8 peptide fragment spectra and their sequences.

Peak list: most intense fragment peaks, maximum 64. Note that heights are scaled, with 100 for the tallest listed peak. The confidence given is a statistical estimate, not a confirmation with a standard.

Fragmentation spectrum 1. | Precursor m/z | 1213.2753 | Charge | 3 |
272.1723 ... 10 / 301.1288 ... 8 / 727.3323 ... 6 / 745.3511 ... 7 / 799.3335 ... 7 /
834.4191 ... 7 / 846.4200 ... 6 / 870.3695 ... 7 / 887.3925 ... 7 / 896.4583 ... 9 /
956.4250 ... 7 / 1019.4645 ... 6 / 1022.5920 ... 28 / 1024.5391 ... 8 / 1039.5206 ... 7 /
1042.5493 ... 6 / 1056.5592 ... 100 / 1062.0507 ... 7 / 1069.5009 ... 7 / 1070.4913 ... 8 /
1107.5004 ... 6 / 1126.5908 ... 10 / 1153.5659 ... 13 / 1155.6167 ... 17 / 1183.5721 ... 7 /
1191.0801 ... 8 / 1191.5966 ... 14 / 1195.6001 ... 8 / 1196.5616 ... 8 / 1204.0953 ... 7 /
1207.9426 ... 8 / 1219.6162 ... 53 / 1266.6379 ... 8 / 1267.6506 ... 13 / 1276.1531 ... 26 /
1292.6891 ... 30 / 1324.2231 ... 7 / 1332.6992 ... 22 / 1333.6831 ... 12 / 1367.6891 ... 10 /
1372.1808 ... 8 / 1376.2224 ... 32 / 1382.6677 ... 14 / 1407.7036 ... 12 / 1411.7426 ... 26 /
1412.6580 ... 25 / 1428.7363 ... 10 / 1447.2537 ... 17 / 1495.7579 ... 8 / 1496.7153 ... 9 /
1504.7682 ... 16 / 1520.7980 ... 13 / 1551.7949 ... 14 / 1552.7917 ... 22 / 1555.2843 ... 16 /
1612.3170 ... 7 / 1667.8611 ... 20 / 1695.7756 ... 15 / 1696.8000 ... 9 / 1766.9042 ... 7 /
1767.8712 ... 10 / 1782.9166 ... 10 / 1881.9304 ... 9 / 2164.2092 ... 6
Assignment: LDWNTDAASLIGEELQVDFLDHVPLTTHNFAR [0.99]
Theoretical neutral mass: 3636.7849 Da | Precursor error: +5.3 ppm | Backbone bonds with an ion: 22 of 31 | Organism: Homo sapiens | Measured neutral mass: 3636.804 Da
Annotation: y7+ at 846.4200; y9+ at 1056.5592; y10+ at 1155.6167; y11+ at 1292.6891; y12+ at 1407.7036; y13+ at 1520.7980; y14+ at 1667.8611; y15+ at 1782.9166; y16+ at 1881.9304; y18++ at 1062.0507; y19++ at 1126.5908; y20++ at 1191.0801; y21++ at 1219.6162; y22++ at 1276.1531; y23++ at 1332.6992; y24++ at 1376.2224; y25++ at 1411.7426; y26++ at 1447.2537; y27++ at 1504.7682; y28++ at 1555.2843; y29++ at 1612.3170; b8+ at 887.3925; b30++ at 1696.8000; y9-NH3+ at 1039.5206; y22-NH3++ at 1267.6506; y24-NH3++ at 1367.6891; y27-H2O++ at 1495.7579; b7-NH3+ at 799.3335; b8-NH3+ at 870.3695; b9-H2O+ at 956.4250; b10-H2O+ at 1069.5009; b10-NH3+ at 1070.4913; b11-NH3+ at 1183.5721; internal-WN at 301.1288

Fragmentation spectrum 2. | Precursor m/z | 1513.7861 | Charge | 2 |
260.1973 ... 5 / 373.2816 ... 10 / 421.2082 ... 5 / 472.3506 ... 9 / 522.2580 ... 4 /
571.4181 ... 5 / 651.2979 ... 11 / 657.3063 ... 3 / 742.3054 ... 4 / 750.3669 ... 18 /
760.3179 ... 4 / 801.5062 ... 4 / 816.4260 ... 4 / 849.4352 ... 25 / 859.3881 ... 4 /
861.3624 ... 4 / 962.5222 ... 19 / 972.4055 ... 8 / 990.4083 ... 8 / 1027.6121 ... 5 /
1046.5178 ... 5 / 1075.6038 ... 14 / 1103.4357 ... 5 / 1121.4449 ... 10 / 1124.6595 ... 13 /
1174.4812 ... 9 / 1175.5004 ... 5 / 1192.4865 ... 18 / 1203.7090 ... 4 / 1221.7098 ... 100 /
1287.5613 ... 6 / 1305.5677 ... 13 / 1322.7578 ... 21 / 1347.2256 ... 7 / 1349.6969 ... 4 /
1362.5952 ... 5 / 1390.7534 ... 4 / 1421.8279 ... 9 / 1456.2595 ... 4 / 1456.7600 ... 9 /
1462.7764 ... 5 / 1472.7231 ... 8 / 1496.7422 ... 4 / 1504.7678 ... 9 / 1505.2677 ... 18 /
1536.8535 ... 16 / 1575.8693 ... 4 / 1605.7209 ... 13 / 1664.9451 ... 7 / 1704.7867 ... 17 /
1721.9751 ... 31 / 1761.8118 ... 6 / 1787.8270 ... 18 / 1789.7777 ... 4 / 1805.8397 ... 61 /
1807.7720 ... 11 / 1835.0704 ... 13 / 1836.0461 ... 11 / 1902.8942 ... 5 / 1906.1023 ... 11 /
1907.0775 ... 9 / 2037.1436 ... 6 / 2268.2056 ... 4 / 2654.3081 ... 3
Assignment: DMSPLSETEMALGKDVTPPPETEVVLIK [0.90]
Theoretical neutral mass: 3025.5239 Da | Precursor error: +11.1 ppm | Backbone bonds with an ion: 21 of 27 | Organism: Homo sapiens | Measured neutral mass: 3025.558 Da
Annotation: y2+ at 260.1973; y3+ at 373.2816; y4+ at 472.3506; y5+ at 571.4181; y7+ at 801.5062; y9+ at 1027.6121; y10+ at 1124.6595; y11+ at 1221.7098; y12+ at 1322.7578; y13+ at 1421.8279; y14+ at 1536.8535; y15+ at 1664.9451; y16+ at 1721.9751; y17+ at 1835.0704; y18+ at 1906.1023; y19+ at 2037.1436; y25++ at 1347.2256; y26++ at 1390.7534; y27++ at 1456.2595; b7+ at 760.3179; b8+ at 861.3624; b9+ at 990.4083; b10+ at 1121.4449; b11+ at 1192.4865; b12+ at 1305.5677; b13+ at 1362.5952; b15+ at 1605.7209; b16+ at 1704.7867; b17+ at 1805.8397; b18+ at 1902.8942; y11-H2O+ at 1203.7090; b7-H2O+ at 742.3054; b9-H2O+ at 972.4055; b10-H2O+ at 1103.4357; b11-H2O+ at 1174.4812; b12-H2O+ at 1287.5613; b17-H2O+ at 1787.8270; precursor-H2O++ at 1504.7678; precursor-NH3++ at 1505.2677; internal-PPPE at 421.2082; internal-PPPET at 522.2580; internal-PPPETE at 651.2979; internal-PLSETE at 657.3063; y27++ iso1 at 1456.7600

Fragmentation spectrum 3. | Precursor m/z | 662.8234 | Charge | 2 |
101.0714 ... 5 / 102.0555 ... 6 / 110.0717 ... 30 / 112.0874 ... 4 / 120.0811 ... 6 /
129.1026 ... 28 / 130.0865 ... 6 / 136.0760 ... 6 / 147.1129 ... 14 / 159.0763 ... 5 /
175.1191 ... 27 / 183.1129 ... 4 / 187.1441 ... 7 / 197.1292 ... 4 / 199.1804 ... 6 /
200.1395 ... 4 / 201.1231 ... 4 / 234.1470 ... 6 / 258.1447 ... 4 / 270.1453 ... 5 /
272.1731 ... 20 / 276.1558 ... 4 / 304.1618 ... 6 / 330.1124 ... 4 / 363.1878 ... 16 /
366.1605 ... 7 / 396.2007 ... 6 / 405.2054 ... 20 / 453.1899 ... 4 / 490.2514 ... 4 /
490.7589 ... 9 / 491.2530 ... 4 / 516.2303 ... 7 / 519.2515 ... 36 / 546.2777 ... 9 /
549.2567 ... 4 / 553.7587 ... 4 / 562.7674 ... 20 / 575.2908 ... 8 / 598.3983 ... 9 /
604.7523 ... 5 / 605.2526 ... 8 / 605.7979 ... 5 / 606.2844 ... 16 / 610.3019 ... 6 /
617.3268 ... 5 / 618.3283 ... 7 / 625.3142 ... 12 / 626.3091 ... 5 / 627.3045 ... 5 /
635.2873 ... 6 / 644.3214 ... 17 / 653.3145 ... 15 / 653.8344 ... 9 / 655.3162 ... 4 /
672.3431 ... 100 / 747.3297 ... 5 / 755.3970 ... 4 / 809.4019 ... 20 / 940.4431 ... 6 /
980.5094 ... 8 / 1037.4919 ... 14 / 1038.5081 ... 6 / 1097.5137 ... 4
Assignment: ISSPMHPSAGGQR [0.99]
Theoretical neutral mass: 1323.6354 Da | Precursor error: -2.4 ppm | Backbone bonds with an ion: 8 of 12 | Organism: Homo sapiens | Measured neutral mass: 1323.632 Da
Annotation: y1+ at 175.1191; y6+ at 575.2908; y7+ at 672.3431; y8+ at 809.4019; y8++ at 405.2054; y9+ at 940.4431; y10+ at 1037.4919; y10++ at 519.2515; y11++ at 562.7674; y12++ at 606.2844; b2+ at 201.1231; b6+ at 653.3145; y7-NH3+ at 655.3162; y8-H2O++ at 396.2007; y11-H2O++ at 553.7587; b2-H2O+ at 183.1129; b3-H2O+ at 270.1453; a6+ at 625.3142; internal-SA at 159.0763; internal-PMH at 366.1605; internal-SPMH at 453.1899; immonium Q at 101.0714; immonium H at 110.0717; immonium R-NH3 at 112.0874

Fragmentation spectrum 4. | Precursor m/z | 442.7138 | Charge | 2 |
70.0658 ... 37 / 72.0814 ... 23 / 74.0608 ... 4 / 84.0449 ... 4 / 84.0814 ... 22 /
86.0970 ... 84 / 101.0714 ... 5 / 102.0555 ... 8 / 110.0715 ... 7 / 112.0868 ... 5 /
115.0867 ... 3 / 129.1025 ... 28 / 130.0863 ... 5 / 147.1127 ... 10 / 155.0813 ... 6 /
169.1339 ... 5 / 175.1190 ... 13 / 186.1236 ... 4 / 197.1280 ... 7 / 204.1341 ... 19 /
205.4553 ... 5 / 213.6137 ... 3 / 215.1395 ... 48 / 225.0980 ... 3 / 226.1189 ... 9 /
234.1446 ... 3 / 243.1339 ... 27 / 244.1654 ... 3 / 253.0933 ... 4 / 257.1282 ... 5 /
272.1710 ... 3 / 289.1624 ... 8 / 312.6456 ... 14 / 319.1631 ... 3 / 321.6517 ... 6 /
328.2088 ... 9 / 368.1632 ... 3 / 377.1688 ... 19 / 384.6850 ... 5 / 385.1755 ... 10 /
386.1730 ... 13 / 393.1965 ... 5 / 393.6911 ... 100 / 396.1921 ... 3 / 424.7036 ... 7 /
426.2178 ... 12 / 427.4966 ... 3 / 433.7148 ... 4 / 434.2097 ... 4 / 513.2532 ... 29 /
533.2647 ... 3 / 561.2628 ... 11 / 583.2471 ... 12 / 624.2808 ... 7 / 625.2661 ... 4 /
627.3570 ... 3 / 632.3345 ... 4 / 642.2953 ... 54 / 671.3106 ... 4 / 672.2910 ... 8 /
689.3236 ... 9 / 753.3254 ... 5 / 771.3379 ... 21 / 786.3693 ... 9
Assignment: LEESHNR [0.99]
Theoretical neutral mass: 883.4148 Da | Precursor error: -2.0 ppm | Backbone bonds with an ion: 6 of 6 | Organism: Homo sapiens | Measured neutral mass: 883.413 Da
Annotation: y1+ at 175.1190; y2+ at 289.1624; y3+ at 426.2178; y4+ at 513.2532; y4++ at 257.1282; y5+ at 642.2953; y5++ at 321.6517; y6+ at 771.3379; y6++ at 386.1730; b2+ at 243.1339; y5-H2O+ at 624.2808; y5-NH3+ at 625.2661; y5-H2O++ at 312.6456; y6-H2O+ at 753.3254; y6-H2O++ at 377.1688; a2+ at 215.1395; internal-SH at 225.0980; immonium E-H2O at 84.0449; immonium L/I at 86.0970; immonium E at 102.0555; immonium H at 110.0715; immonium R-NH3 at 112.0868

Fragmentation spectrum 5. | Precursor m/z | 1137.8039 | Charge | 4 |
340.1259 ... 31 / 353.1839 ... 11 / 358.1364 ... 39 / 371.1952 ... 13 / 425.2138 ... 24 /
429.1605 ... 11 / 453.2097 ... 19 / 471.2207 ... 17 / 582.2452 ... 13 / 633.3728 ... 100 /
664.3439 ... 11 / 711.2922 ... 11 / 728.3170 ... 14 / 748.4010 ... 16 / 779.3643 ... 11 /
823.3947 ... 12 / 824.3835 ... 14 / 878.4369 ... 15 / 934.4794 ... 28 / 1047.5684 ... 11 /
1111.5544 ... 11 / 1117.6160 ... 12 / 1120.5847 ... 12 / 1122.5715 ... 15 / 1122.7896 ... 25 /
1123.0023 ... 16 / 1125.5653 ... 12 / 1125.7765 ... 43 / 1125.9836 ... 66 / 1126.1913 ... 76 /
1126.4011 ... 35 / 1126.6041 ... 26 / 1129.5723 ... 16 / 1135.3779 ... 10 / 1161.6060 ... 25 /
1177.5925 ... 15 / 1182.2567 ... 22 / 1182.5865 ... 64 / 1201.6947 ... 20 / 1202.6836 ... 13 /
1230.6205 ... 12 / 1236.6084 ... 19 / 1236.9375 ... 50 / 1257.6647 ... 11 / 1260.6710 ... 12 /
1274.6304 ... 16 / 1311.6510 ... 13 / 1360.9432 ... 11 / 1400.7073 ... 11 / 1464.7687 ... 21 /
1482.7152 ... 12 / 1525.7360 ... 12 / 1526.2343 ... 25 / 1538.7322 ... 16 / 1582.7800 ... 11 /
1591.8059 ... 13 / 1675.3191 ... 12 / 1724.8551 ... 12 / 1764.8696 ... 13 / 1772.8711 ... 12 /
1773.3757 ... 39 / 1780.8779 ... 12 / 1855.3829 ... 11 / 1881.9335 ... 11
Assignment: ENNIEQIYPVNAISFHNIHNTFATGGSDGFVNIWDPFNKK [0.90]
Theoretical neutral mass: 4547.1935 Da | Precursor error: -1.5 ppm | Backbone bonds with an ion: 15 of 39 | Organism: Homo sapiens | Measured neutral mass: 4547.186 Da
Annotation: y5+ at 633.3728; y6+ at 748.4010; y7+ at 934.4794; y8+ at 1047.5684; y9+ at 1161.6060; y10+ at 1260.6710; y12+ at 1464.7687; y16+ at 1780.8779; y17+ at 1881.9335; y27++ at 1525.7360; y32++ at 1772.8711; y32+++ at 1182.2567; y33+++ at 1236.6084; b3+ at 358.1364; b4+ at 471.2207; b6+ at 728.3170; y23-NH3++ at 1274.6304; b3-H2O+ at 340.1259; b4-H2O+ at 453.2097; b6-NH3+ at 711.2922; b7-H2O+ at 823.3947; b7-NH3+ at 824.3835; b10-H2O+ at 1182.5865; internal-IEQ-H2O at 353.1839; internal-IEQ at 371.1952; y33+++ iso1 at 1236.9375; y27++ iso1 at 1526.2343; y32++ iso1 at 1773.3757

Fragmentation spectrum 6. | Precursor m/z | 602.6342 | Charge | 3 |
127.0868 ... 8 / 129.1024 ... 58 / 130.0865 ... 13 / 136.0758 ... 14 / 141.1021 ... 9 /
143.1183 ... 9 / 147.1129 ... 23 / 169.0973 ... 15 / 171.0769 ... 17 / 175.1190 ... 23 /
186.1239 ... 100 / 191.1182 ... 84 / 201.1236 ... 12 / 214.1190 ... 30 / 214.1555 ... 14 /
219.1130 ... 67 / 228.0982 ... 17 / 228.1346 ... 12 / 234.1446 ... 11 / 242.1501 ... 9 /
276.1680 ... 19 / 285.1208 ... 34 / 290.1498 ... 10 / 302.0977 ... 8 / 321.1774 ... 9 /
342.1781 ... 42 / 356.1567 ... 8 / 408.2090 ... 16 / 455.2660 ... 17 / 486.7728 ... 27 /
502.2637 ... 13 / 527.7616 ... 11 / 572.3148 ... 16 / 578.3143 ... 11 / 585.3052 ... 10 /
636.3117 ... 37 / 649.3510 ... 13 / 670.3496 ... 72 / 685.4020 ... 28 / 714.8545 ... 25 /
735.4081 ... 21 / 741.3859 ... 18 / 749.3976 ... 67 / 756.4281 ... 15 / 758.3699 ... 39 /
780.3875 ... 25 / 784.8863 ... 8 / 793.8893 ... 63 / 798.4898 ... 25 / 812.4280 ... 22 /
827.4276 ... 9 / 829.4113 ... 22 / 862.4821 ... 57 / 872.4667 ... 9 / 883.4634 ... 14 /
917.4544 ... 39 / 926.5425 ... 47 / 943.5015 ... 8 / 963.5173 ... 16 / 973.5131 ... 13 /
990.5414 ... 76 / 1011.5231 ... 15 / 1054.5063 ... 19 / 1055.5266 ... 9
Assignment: [+42.0106]-AGGGAGDPGLGAAAAPAPETR [0.99]
Theoretical neutral mass: 1804.8704 Da | Precursor error: +5.7 ppm | Backbone bonds with an ion: 12 of 20 | Organism: Homo sapiens | Measured neutral mass: 1804.881 Da
Annotation: y1+ at 175.1190; y2+ at 276.1680; y4+ at 502.2637; y6+ at 670.3496; y7+ at 741.3859; y8+ at 812.4280; y9+ at 883.4634; y11+ at 1011.5231; b2+ at 171.0769; b3+ at 228.0982; b4+ at 285.1208; b5+ at 356.1567
Probably mixed in: FAASGGFLHHMAGLSSSK [z=3] - y1+ at 147.1129; b2+ at 219.1130; y2+ at 234.1446; b3+ at 290.1498; y3+ at 321.1774; y4+ at 408.2090; y6+ at 578.3143; y7+ at 649.3510; y8+ at 780.3875; y9+ at 917.4544; y10+ at 1054.5063

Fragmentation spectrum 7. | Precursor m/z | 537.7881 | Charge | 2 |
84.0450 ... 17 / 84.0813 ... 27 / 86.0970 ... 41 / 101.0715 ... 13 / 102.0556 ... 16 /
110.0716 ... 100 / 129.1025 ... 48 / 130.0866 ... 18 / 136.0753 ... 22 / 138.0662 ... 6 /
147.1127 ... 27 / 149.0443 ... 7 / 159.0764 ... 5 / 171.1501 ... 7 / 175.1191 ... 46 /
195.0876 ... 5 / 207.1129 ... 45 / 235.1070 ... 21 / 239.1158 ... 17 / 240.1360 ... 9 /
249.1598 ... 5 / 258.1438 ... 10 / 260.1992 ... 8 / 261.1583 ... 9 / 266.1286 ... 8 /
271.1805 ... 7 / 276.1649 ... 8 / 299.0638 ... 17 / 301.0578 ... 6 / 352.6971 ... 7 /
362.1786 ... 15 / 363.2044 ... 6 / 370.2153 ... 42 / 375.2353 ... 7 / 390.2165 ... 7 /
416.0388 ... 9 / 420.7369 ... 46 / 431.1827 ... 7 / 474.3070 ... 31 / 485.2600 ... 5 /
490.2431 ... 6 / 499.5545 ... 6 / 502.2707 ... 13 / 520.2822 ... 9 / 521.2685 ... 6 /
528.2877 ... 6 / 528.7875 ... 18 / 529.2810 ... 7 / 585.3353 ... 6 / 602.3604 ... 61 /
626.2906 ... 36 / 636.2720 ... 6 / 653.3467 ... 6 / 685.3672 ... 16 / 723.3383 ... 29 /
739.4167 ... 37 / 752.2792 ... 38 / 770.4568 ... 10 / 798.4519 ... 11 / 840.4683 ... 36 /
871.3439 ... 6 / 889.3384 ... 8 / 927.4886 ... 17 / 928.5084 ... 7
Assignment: AYTHQVVTR [0.99]
Theoretical neutral mass: 1073.5618 Da | Precursor error: -0.1 ppm | Backbone bonds with an ion: 8 of 8 | Organism: Homo sapiens | Measured neutral mass: 1073.562 Da
Annotation: y1+ at 175.1191; y2+ at 276.1649; y3+ at 375.2353; y4+ at 474.3070; y5+ at 602.3604; y6+ at 739.4167; y6++ at 370.2153; y7+ at 840.4683; y7++ at 420.7369; y8++ at 502.2707; b2+ at 235.1070; y5-NH3+ at 585.3353; a2+ at 207.1129; precursor-H2O++ at 528.7875; precursor-NH3++ at 529.2810; internal-TH at 239.1158; immonium Q-NH3 at 84.0450; immonium Q at 101.0715; immonium H at 110.0716; immonium Y at 136.0753

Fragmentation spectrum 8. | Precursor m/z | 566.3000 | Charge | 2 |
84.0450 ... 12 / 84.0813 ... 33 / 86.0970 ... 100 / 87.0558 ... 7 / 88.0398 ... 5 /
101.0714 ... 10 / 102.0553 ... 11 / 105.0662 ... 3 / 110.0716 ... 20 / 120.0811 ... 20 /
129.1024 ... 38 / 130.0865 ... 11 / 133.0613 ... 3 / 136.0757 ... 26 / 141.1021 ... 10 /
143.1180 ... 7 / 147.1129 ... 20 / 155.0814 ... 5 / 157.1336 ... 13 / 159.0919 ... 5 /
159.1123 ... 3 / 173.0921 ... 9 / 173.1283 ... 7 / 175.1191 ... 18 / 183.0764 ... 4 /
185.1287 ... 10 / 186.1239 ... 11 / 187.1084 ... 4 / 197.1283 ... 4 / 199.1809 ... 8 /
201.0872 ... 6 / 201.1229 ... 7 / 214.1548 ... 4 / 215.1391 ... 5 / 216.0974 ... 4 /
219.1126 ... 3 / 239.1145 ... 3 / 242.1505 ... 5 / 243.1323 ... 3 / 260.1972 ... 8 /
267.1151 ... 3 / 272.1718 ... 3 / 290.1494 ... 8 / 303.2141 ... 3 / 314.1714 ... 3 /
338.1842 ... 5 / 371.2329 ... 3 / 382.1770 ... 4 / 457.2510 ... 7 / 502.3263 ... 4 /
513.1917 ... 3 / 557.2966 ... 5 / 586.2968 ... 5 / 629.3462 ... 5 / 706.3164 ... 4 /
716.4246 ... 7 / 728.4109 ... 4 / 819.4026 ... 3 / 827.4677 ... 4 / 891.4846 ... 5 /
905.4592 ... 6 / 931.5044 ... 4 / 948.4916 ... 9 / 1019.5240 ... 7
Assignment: EASQDVIELK [0.99]
Theoretical neutral mass: 1130.5819 Da | Precursor error: +3.1 ppm | Backbone bonds with an ion: 5 of 9 | Organism: Homo sapiens | Measured neutral mass: 1130.585 Da
Annotation: y1+ at 147.1129; y2+ at 260.1972; y4+ at 502.3263; y6+ at 716.4246; y8+ at 931.5044; b2+ at 201.0872; y1-H2O+ at 129.1024; y1-NH3+ at 130.0865; y3-H2O+ at 371.2329; y8-H2O++ at 457.2510; b2-H2O+ at 183.0764; b5-H2O+ at 513.1917; a1+ at 102.0553; a2+ at 173.0921; precursor-H2O++ at 557.2966; immonium E-H2O at 84.0450; immonium K-NH3 at 84.0813; immonium L/I at 86.0970; immonium D at 88.0398; immonium Q at 101.0714

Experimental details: Species: Homo sapiens. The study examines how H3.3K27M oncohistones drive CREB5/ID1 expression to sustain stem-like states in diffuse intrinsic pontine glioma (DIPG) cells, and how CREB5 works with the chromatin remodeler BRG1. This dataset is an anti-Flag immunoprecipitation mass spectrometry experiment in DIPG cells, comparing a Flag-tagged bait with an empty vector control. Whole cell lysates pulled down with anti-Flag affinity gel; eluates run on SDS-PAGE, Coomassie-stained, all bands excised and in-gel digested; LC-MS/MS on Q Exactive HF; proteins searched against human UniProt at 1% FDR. The sample: material: cells; extract: anti-Flag immunoprecipitation. Peptides were produced with trypsin as the protease. Instrument and fragmentation method: Q Exactive HF, HCD.